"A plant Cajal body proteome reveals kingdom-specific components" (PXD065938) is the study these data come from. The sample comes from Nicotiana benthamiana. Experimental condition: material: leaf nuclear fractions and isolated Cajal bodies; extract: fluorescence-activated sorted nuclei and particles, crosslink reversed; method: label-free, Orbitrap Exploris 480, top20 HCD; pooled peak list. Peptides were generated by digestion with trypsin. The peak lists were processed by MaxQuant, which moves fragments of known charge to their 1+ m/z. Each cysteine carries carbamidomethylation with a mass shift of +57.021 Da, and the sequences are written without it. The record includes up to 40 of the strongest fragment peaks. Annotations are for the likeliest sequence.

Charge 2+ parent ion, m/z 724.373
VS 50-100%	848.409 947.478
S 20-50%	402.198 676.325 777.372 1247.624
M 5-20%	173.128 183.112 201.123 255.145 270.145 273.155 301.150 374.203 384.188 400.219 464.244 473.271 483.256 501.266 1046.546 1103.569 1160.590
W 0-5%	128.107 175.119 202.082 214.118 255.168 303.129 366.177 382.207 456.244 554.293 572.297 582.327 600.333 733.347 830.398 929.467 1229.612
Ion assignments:
mz,ion
947.478,y9
848.409,y8
676.325,y6
777.372,y7
1247.624,y13
402.198,b5
501.266,b6
464.244,y4
1160.590,y12
483.256,b6-H2O
301.150,int SGGV
1103.569,y11
201.123,b2
384.188,b5-H2O
173.128,a2
473.271,a6
1046.546,y10
374.203,a5
270.145,b3-H2O
183.112,b2-H2O
929.467,y9-H2O
830.398,y8-H2O
175.119,y1
600.333,b7
202.082,int SGG
303.129,int TSGG
582.327,b7-H2O
1229.612,y13-H2O
214.118,int GGV
Potential peptides:
#1 VTSGGVVATPDTTSR (prob. 0.99)
Bonds covered: 10 of 14 | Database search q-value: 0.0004 | Source protein: Nuclear pore complex protein Nup136a (NbNup136a, W6JLE5) | Residues: 196-210 | Precursor neutral mass: 1446.731 Da